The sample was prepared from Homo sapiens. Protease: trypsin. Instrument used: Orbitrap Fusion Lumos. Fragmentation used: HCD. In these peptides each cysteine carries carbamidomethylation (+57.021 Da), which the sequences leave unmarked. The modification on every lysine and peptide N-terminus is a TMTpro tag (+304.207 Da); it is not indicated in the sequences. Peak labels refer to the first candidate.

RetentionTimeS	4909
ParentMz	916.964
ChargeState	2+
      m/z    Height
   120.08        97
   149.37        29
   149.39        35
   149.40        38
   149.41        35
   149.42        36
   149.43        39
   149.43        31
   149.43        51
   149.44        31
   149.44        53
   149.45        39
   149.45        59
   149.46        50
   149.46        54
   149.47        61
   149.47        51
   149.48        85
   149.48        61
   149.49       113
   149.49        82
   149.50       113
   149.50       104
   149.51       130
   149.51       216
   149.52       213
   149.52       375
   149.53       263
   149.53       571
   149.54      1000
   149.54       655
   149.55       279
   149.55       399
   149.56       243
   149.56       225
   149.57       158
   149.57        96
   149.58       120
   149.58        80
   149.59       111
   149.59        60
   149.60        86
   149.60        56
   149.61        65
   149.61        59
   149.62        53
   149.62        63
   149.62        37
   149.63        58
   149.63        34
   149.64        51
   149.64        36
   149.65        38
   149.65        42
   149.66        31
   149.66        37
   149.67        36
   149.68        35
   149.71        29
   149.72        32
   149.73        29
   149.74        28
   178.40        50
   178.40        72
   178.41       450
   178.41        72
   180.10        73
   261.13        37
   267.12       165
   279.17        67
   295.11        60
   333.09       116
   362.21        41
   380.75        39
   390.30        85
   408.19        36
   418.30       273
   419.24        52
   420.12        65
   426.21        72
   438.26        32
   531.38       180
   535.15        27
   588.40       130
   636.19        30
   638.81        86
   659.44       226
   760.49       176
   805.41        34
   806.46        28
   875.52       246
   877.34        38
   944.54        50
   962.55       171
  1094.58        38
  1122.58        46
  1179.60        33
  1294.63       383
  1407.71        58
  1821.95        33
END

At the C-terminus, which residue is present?
The residue is leucine or isoleucine (L/I).

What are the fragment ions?
| m/z | ion |
|---|---|
| 279.17 | y2 |
| 426.21 | y3 |
| 418.30 | b1 |
| 531.38 | b2 |
| 588.40 | b3 |
| 659.44 | b4 |
| 760.49 | b5 |
| 875.52 | b6 |
| 962.55 | b7 |
| 1122.58 | b8 |
| 1179.60 | b9 |
| 1294.63 | b10 |
| 1407.71 | b11 |
| 362.21 | y3-CH4SO |
| 408.19 | y3-H2O |
| 944.54 | b7-H2O |
| 390.30 | a1 |
| 1094.58 | a8 |
| 333.09 | int CGD |
| 420.12 | int DSCG |
| 120.08 | immonium F |

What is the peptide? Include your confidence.
IIGATDSCGDLM[Oxidation]FL, high

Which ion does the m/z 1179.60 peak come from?
The peak at m/z 1179.60 is assigned to b9, which represents the first 9 residues (IIGATDSCG), charge 1+.